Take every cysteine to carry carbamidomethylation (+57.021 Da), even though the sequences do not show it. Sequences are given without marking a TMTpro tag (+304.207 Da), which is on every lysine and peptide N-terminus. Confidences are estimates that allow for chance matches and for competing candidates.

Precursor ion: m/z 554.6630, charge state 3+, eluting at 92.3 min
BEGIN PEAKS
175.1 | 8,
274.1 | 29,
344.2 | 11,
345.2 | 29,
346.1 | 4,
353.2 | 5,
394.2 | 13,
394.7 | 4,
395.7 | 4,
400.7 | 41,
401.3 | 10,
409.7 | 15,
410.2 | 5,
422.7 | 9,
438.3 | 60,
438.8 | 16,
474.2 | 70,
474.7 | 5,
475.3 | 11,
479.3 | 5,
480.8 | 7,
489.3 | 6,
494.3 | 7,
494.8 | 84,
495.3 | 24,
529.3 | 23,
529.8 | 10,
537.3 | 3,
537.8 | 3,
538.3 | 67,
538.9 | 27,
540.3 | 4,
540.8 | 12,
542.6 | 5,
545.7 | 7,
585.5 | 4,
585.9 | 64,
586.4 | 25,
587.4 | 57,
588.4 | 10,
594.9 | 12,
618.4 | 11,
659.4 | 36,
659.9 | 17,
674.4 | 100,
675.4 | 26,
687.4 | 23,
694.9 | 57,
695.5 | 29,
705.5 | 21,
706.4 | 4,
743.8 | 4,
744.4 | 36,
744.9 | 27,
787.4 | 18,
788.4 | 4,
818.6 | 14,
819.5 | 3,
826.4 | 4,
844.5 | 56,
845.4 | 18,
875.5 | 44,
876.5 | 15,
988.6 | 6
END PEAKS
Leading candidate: ALESLGISLEAVR (confident, 99%)
Theoretical neutral mass: 1660.9684 Da; Explained intensity: 75%
Assigned peaks:
y1 175.1
y2 274.1
y3 345.2
y4 474.2
y6 674.4
y7 787.4
y7++ 394.2
y8 844.5
y8++ 422.7
y9++ 479.3
b2 489.3
b3 618.4
b4 705.5
b5 818.6
b5++ 409.7
b6 875.5
b6++ 438.3
b7 988.6
b7++ 494.8
b8++ 538.3
b9++ 594.9
b10++ 659.4
b11++ 694.9
b12++ 744.4
b4-H2O 687.4
b8-H2O++ 529.3
b9-H2O++ 585.9
y5 or y11++ 587.4
y6 iso1 675.4
b4 iso1 706.4
y7 iso1 788.4
b5 iso1 819.5
y8 iso1 845.4
b6 iso1 876.5

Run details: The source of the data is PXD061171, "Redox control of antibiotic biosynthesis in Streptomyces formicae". The sample was obtained from Streptomyces formicae. The peptides come from proteins digested with trypsin. Mass spectrometer: Orbitrap Eclipse. Fragmentation method: CID. Fragment tolerance: 0.5 m/z.